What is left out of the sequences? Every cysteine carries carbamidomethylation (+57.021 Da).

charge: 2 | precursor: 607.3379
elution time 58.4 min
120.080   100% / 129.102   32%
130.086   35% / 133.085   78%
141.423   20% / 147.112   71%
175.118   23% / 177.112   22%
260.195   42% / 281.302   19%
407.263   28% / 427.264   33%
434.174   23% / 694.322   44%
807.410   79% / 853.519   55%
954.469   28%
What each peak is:
  147.112 y(1) +K
  260.195 y(2) +L
  407.263 y(3) +F
  434.174 b(4)
  694.322 b(6) +FL
  807.410 b(7) +L
  954.469 b(8) +F
  129.102 y(1)-H2O
  130.086 y(1)-NH3
  120.080 immonium F
Ranked matches:
* (pyro)-QANHFLLFLK	confident, 99%
Error: -3.5 ppm
Intensity explained: 66%
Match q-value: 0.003
Protein: General transcription and DNA repair factor IIH helicase subunit XPD (xpd-1, Q9N3L2)
Taxon: Caenorhabditis elegans

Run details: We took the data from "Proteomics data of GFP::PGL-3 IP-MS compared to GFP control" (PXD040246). This sample is of Caenorhabditis elegans origin. Recorded for this sample: material: embryos; treatment: heat stress (26 °C); extract: GFP-Trap immunoprecipitation. The digestion used trypsin. Precursors were fragmented using HCD; instrument: Orbitrap Exploris 480.